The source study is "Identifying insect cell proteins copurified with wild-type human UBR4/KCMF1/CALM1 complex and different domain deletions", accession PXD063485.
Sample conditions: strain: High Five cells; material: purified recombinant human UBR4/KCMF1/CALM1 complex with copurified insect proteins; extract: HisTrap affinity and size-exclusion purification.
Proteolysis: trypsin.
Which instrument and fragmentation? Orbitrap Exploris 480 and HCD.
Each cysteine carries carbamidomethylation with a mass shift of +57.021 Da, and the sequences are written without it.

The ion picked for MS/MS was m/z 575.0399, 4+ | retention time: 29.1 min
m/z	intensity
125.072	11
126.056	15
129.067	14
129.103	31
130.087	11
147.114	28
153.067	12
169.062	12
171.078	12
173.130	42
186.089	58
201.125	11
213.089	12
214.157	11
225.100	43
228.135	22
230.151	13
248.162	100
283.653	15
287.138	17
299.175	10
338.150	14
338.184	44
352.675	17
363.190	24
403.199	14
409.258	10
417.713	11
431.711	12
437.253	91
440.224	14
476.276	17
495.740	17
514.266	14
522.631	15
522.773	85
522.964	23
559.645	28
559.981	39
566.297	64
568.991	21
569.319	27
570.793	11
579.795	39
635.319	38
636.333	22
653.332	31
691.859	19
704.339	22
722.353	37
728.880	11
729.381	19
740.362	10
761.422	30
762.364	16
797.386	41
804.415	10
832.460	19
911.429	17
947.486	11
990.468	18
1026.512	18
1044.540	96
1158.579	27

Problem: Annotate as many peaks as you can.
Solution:
129.103,y1-H2O+
130.087,y1-NH3+
147.114,y1+
173.130,int SL-CO
186.089,int GQ
201.125,int SL
213.089,int PD
225.100,b2+
228.135,int IN
230.151,y2-H2O+
248.162,y2+
283.653,b5++
287.138,int TGQ
299.175,int GQI
338.184,b3+
363.190,y3+
409.258,a4+
437.253,b4+
476.276,y4+
522.773,y9++
566.297,b5+
579.795,y10++
635.319,b6-H2O+
636.333,y11++
653.332,b6+
691.859,y12-NH3++
722.353,b7-H2O+
728.880,y13++
729.381,y13++ M+1
740.362,b7+
832.460,y7+
947.486,y8+
1044.540,y9+
1158.579,y10+

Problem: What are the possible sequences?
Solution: HSLVESSTGQINPDNNKIDTK
Confidence in the match: firm, 99%
Other possibilities: none in contention

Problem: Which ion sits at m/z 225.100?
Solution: Assignment for m/z 225.100: b2+, i.e. the first 2 residues (HS), charge 1+.

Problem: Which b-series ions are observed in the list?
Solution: b2, b3, b4, b5, b6 and b7.